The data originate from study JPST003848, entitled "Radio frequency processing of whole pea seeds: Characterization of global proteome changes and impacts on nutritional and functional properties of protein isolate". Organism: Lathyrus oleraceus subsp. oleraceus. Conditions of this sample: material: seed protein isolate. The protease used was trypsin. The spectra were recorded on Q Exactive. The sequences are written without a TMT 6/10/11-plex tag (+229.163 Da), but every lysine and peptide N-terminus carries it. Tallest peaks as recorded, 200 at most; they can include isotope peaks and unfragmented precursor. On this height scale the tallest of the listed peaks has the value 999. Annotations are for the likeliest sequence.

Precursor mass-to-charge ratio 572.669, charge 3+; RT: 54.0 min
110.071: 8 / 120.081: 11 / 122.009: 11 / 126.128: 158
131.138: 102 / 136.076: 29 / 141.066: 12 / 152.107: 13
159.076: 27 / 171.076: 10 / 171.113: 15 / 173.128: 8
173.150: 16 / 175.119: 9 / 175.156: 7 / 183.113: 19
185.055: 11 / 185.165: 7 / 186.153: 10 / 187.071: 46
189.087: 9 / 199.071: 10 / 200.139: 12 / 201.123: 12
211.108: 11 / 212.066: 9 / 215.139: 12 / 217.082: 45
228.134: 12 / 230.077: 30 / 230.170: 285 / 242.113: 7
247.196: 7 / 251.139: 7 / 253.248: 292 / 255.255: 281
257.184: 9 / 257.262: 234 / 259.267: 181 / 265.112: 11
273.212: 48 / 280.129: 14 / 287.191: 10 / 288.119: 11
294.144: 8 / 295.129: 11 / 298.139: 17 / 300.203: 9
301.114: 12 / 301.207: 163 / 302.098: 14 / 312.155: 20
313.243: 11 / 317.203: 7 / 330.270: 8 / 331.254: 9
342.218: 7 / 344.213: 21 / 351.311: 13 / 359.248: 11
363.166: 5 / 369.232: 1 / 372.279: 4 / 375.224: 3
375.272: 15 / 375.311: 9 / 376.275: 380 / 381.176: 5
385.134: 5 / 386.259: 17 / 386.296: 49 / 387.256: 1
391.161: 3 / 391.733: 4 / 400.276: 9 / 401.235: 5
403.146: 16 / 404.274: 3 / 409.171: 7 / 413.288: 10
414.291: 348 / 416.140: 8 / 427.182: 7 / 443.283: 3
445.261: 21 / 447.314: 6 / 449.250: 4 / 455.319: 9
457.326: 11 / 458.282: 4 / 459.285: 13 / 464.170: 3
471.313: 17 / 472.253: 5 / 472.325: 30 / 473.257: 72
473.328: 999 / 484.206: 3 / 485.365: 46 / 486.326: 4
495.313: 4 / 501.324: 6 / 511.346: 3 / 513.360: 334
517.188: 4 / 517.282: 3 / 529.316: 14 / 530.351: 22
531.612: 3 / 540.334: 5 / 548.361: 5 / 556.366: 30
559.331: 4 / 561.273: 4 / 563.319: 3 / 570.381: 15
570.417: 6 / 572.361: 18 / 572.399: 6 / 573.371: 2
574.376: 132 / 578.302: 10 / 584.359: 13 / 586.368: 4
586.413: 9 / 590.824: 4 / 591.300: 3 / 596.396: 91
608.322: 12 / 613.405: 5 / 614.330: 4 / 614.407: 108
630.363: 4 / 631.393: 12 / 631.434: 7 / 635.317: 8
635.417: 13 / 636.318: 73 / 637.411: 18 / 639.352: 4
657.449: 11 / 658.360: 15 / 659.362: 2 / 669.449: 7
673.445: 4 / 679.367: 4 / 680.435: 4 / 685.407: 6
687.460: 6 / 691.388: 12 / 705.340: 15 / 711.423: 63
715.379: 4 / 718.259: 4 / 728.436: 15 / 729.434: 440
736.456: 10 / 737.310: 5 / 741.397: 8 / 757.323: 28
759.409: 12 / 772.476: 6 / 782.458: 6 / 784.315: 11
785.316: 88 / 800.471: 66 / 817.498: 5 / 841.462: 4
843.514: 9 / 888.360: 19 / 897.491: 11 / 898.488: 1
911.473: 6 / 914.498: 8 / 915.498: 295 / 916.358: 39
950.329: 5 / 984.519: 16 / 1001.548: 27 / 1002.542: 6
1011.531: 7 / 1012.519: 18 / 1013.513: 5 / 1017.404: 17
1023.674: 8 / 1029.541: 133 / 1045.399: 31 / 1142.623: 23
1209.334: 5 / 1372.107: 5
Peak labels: 126.128 (reporter ion) | 131.138 (reporter ion) | 159.076 (internal-DA-CO) | 173.128 (internal-VT-CO) | 183.113 (internal-VT-H2O) | 187.071 (internal-DA) | 189.087 (internal-TD-CO) | 199.071 (internal-TD-H2O) | 200.139 (internal-NL-CO) | 201.123 (internal-VT) | 215.139 (internal-LT) | 217.082 (internal-TD) | 228.134 (internal-NL) | 230.077 (internal-DN) | 230.170 (intact tag) | 273.212 (a1) | 288.119 (internal-TDA) | 301.114 (internal-ADN) | 301.207 (b1) | 302.098 (internal-DAD) | 359.248 (y1-NH3) | 376.275 (y1) | 386.296 (a2) | 403.146 (internal-TDAD) | 414.291 (b2) | 416.140 (internal-DADN) | 455.319 (y2-H2O) | 473.328 (y2) | 485.365 (a3) | 513.360 (b3) | 556.366 (y3-H2O) | 574.376 (y3) | 586.413 (a4) | 596.396 (b4-H2O) | 614.407 (b4) | 669.449 (y4-H2O) | 687.460 (y4) | 711.423 (b5-H2O) | 729.434 (b5) | 772.476 (a6) | 782.458 (b6-H2O) | 800.471 (b6) | 897.491 (b7-H2O) | 898.488 (b7-H2O M+1) | 915.498 (b7) | 1001.548 (a8) | 1011.531 (b8-H2O) | 1012.519 (b8-NH3) | 1029.541 (b8) | 1142.623 (b9)
Leading candidate: ALVTDADNLTPK
Estimated confidence: confident, 99%
Modified residues: only the fixed ones | Formula: C70[13C]8H132N16[15N]2O24 | Monoisotopic mass: 1714.9871 Da | Matched intensity: 66% | Backbone bonds with an ion: 11 of 11 | Source protein: Disease resistance response protein Pi49 (DRR49A, P14710) | Species: Pisum sativum